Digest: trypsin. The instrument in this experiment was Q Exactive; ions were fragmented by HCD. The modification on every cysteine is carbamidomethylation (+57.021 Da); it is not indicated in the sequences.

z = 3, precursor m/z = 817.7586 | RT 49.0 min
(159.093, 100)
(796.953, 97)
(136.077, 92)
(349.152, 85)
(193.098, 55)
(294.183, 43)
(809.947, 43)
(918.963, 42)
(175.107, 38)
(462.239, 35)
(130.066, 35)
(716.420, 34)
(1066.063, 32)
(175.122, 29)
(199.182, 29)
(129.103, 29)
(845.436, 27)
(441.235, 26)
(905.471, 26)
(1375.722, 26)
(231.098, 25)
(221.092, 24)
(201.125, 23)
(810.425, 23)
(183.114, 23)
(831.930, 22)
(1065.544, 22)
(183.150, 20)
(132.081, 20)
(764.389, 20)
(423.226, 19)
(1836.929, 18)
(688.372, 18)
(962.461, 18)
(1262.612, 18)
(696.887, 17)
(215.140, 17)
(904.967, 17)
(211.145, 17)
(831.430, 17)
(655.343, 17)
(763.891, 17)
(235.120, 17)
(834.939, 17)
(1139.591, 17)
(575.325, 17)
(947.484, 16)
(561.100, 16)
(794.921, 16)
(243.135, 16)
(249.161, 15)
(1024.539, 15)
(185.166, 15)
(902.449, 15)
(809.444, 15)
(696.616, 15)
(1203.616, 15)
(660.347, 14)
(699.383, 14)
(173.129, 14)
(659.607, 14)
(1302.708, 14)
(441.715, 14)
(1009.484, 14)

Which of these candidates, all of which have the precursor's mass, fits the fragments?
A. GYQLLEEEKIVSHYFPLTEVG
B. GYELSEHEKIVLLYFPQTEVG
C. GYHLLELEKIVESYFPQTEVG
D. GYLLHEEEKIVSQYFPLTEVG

It's A: GYQLLEEEKIVSHYFPLTEVG.

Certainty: 99%
Ions assigned:
| m/z | ion |
|---|---|
| 175.107 | y2 |
| 809.947 | y14^2+ |
| 221.092 | b2 |
| 349.152 | b3 |
| 462.239 | b4 |
| 575.325 | b5 |
| 962.461 | b8 |
| 1203.616 | b10 |
| 1302.708 | b11 |
| 763.891 | b13^2+ |
| 845.436 | b14^2+ |
| 1836.929 | b15 |
| 918.963 | b15^2+ |
| 1065.544 | b18-H2O^2+ |
| 1066.063 | b18-NH3^2+ |
| 193.098 | a2 |
| 441.235 | internal PLTE |
| 136.077 | immonium Y |
| 764.389 | b13^2+ 13C |